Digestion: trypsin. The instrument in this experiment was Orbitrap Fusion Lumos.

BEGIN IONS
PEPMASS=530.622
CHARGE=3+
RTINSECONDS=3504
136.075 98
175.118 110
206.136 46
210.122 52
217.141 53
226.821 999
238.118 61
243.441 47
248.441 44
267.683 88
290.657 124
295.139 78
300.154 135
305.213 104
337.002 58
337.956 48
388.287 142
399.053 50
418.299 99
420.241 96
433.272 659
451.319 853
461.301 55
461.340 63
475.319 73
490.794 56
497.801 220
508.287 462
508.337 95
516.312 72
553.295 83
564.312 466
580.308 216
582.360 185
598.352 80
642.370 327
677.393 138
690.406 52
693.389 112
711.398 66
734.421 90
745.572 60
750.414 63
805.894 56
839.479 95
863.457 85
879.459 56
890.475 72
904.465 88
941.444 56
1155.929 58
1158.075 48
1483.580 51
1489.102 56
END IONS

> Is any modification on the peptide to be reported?
Yes, this peptide has a TMTpro tag on the N-terminus, oxidation on M2 and a TMTpro tag on K8.

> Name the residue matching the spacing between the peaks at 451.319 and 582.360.
Spacing 131.041 -> methionine (M), residue mass 131.040.

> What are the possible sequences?
  (+304.21)-QM(+15.99)LGEEMK(+304.21), probability 0.98

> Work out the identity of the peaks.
{"y1": 451.319, "b1": 433.272, "b2": 580.308, "y2": 582.360, "internal LGE": 300.154, "b3": 693.389, "whole tag": 305.213, "b2-CH4SO": 516.312, "y3": 711.398, "b4": 750.414, "b5": 879.459}

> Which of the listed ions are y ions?
y1, y2 and y3.

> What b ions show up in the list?
b1, b2, b3, b4 and b5.